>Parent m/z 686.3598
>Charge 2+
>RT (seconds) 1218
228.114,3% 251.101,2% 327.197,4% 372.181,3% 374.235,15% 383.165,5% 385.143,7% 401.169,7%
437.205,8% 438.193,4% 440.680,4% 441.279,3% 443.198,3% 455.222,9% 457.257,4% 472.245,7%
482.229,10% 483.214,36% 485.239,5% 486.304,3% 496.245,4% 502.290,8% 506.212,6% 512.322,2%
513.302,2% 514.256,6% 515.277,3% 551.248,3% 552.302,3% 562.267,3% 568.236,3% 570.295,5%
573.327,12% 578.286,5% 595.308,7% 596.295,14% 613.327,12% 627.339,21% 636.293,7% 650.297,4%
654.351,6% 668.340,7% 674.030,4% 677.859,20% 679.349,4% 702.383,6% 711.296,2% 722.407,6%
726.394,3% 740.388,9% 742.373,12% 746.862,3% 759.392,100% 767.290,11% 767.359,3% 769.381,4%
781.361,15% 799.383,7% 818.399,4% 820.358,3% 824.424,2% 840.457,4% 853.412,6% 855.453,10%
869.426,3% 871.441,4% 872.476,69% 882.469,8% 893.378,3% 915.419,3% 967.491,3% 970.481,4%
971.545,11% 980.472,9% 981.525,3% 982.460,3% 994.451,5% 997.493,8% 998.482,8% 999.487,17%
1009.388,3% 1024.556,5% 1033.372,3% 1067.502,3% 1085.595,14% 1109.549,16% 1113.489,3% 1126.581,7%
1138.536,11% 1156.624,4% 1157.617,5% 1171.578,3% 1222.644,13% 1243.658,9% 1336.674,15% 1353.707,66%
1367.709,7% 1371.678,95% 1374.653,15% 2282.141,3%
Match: QSANVLGEAQKLN (99%)
Monoisotopic mass: 1370.7154 Da
Error: -7.5 ppm
Matched intensity: 49%
Backbone bonds with an ion: 11 of 12
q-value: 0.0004
Peak identities: y3 (374.235), y4 (502.290), y5 (573.327), y6 (702.383), y7 (759.392), y8 (872.476), y9 (971.545), y10 (1085.595), y11 (1156.624), y12 (1243.658), b4 (401.169), b6 (613.327), b8 (799.383), b10 (998.482), b11 (1126.581), y7-NH3 (742.373), y8-NH3 (855.453), y11-NH3^2 (570.295), b4-H2O (383.165), b5-H2O (482.229), b5-NH3 (483.214), b6-H2O (595.308), b6-NH3 (596.295), b8-H2O (781.361), b9-NH3 (853.412), b10-H2O (980.472), b11-NH3 (1109.549), b12-NH3 (1222.644), a10 (970.481), precursor-NH3^2 (677.859), int NVL (327.197), int SANV (372.181), int AQKL (441.279), y11 13C (1157.617)

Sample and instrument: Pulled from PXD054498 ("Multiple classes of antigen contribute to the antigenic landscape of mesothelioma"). The specimen is from Homo sapiens. Sample conditions: material: pleural effusion cells; clinical group: epithelioid malignant pleural mesothelioma; extract: HLA class I peptides (W6/32 immunoprecipitation). Take into account that no protease digestion was applied to these peptides. Mass spectrometer: Bruker Daltonics timsTOF series.